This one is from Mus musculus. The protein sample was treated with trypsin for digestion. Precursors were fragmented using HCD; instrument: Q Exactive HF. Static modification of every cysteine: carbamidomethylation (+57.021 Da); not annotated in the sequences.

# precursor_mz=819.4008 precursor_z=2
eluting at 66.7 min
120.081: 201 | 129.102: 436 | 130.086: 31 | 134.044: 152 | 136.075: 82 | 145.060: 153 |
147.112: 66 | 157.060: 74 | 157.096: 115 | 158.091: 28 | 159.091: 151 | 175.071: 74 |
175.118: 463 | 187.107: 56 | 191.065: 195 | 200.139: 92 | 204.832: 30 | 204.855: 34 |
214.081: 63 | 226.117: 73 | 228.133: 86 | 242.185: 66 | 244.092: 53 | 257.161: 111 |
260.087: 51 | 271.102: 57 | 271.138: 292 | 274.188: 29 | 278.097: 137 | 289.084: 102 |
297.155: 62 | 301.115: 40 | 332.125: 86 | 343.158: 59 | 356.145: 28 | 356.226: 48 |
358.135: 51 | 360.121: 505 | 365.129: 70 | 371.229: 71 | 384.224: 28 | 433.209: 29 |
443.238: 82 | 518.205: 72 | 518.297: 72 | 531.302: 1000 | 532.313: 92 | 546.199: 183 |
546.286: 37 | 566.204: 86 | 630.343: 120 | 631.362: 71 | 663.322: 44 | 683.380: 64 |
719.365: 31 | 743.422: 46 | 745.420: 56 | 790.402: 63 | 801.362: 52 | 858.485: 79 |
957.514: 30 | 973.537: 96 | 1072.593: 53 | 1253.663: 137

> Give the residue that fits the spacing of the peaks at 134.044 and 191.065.
The step is 57.021; glycine (G) has residue mass 57.021 and matches it.

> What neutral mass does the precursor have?
1636.787 Da [(m/z − 1.00728) × 2].

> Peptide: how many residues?
Residues: 16.

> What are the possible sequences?
IKEFLNIDVGGSSSGD, 0.99

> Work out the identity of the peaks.
mz,ion
134.044,y1
191.065,y2
278.097,y3
365.129,y4
566.204,y7
242.185,b2
371.229,b3
518.297,b4
745.420,b6
973.537,b8
1072.593,b9
260.087,y3-H2O
120.081,immonium F
Apparently also in the isolation window: GVNLPGAAVDLPAVSEK (2+), giving y1 147.112, b2 157.096, b3 271.138, b4 384.224, y6 630.343, y7 743.422, y13 1253.663